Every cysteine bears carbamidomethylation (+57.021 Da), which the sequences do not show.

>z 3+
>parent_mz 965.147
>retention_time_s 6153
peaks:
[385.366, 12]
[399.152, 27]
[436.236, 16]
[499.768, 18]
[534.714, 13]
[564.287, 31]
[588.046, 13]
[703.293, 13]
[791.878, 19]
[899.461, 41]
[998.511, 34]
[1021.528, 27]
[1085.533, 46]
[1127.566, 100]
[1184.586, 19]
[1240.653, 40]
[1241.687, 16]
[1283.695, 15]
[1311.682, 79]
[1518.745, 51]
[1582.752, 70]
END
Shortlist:
* SLERDQGIVEIAPDADVSYLM[+15.9949]EGLTR (0.90)
Modifications: oxidation on M21
Formula: C123H201N33O45S
Intensity explained: 88%
Bonds covered: 7 of 25
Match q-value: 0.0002
Source protein: dipeptidase E (RvY_08030-1, A0A1D1VCJ9)
Location: 240-265
Protein's organism: Ramazzottius varieornatus
Order not fixed by the main ion series: S1-I8, P13-D16, S18-R26
Peak assignments: 1127.566 is b10 | 1311.682 is b12 | 1582.752 is y14 | 1518.745 is y14-64 | 1085.533 is y9 | 899.461 is b8 | 1240.653 is b11 | 998.511 is b9 | 564.287 is b10(2+) | 399.152 is PDAD internal | 1021.528 is y9-64 | 791.878 is y14(2+) | 1184.586 is y10 | 499.768 is b9(2+) | 1283.695 is a12

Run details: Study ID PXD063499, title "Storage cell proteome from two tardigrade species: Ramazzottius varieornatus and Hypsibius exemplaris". The study covers Ramazzottius varieornatus and Hypsibius exemplaris. Protease used: trypsin. The spectra come from Orbitrap Exploris 480, and fragmentation was by HCD.